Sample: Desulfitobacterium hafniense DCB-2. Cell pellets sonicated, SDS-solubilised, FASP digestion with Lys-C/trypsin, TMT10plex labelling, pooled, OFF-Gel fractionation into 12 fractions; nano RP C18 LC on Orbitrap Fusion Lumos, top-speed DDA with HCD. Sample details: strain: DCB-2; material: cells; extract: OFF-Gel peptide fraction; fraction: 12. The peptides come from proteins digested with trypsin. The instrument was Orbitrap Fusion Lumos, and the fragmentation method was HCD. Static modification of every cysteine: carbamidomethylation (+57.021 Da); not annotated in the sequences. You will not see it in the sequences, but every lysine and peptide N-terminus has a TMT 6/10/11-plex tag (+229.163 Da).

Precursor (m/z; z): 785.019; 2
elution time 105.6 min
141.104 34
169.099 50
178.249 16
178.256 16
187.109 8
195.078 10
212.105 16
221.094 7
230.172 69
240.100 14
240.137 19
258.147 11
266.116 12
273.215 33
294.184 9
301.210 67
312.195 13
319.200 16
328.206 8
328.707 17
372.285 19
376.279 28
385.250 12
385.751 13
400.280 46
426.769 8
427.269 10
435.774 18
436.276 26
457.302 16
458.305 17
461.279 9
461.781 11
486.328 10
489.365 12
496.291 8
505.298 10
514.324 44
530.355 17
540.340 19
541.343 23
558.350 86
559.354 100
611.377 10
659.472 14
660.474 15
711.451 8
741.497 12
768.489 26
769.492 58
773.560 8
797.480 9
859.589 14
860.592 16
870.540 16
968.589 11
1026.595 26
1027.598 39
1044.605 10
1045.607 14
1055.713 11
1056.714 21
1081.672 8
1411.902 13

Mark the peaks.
{"y1 +K": 376.279, "y2 +L": 489.365, "y4 +GL": 659.472, "y6 +SL": 859.589, "y8 +PV": 1055.713, "b1 +A": 301.210, "b2 +V": 400.280, "b3 +N": 514.324, "b4 +P": 611.377, "b6 +VS": 797.480, "a1": 273.215, "a2": 372.285, "a3": 486.328, "SLG-H2O internal": 240.137, "SLG internal": 258.147, "intact tag": 230.172}

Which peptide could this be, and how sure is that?
AVNPVSLGLLK
Conf.: firm

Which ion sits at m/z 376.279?
The peak at m/z 376.279 belongs to y1, i.e. the last residue (K), charge 1+.